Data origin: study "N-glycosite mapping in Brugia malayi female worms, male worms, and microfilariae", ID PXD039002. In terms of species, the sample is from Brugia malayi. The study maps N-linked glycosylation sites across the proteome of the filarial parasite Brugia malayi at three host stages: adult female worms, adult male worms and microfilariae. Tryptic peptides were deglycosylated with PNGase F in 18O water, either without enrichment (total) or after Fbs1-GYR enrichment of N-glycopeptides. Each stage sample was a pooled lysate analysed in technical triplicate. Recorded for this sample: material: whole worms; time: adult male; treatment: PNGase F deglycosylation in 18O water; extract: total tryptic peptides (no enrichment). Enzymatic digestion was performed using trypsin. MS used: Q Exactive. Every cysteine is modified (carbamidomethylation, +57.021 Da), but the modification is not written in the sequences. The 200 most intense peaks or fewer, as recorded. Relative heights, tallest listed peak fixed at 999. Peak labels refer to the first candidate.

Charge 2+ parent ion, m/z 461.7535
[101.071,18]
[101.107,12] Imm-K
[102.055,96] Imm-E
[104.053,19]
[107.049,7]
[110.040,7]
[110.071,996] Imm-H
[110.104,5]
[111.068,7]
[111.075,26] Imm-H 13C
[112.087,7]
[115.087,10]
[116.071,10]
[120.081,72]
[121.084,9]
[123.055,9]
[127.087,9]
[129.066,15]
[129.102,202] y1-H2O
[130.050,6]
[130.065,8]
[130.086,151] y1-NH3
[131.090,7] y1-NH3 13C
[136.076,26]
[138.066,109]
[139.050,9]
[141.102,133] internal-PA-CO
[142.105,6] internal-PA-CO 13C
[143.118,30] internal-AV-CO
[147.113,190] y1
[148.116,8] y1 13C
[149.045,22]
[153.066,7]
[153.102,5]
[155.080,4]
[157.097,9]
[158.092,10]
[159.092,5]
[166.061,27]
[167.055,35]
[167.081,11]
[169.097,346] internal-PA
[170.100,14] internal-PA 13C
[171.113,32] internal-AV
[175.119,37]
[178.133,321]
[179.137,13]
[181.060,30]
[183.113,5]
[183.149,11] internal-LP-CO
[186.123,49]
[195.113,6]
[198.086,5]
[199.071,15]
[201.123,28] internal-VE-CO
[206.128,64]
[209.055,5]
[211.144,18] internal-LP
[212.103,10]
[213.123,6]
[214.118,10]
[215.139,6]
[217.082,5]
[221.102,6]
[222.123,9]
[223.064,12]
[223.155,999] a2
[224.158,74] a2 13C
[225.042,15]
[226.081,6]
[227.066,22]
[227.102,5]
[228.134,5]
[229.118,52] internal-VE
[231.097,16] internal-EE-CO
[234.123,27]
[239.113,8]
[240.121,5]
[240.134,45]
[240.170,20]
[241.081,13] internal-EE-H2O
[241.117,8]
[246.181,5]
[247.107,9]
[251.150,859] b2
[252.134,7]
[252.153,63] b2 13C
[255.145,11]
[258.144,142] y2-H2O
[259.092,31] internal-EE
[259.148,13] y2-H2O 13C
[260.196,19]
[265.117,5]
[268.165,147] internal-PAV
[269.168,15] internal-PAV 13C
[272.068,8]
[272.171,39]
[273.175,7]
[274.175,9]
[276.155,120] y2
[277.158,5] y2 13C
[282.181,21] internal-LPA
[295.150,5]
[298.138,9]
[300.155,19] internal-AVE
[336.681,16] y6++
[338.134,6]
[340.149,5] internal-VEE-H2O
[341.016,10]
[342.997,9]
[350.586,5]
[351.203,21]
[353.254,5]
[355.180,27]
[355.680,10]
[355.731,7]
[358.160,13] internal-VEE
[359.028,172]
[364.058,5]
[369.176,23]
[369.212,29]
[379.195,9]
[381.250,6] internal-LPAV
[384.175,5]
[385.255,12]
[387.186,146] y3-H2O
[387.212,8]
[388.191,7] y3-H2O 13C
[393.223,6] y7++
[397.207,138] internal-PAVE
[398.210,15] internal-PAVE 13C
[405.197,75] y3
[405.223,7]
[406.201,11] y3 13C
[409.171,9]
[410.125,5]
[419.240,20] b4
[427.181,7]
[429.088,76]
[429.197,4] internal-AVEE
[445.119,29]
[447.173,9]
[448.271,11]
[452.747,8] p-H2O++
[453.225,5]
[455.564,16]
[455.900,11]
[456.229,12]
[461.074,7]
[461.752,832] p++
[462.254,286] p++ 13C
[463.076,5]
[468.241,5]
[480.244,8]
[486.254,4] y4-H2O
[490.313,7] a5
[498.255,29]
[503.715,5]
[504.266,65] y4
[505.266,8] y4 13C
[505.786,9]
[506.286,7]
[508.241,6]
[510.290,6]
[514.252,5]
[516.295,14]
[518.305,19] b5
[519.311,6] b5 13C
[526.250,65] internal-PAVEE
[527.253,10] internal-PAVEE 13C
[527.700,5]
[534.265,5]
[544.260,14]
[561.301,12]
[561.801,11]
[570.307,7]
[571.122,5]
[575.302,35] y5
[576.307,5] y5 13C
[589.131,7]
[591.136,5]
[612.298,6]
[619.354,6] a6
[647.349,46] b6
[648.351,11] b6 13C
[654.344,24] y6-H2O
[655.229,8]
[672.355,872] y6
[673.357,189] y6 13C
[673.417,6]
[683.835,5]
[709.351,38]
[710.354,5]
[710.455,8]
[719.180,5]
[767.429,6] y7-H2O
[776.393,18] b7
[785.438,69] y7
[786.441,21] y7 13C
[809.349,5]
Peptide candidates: {"HLPAVEEK": "very high, 99%"}
Molecular formula: C41H67N11O13 | Theoretical neutral mass: 921.4920 Da | Precursor error: +0.5 ppm | Intensity explained: 78% | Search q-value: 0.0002 | Order taken from the database: none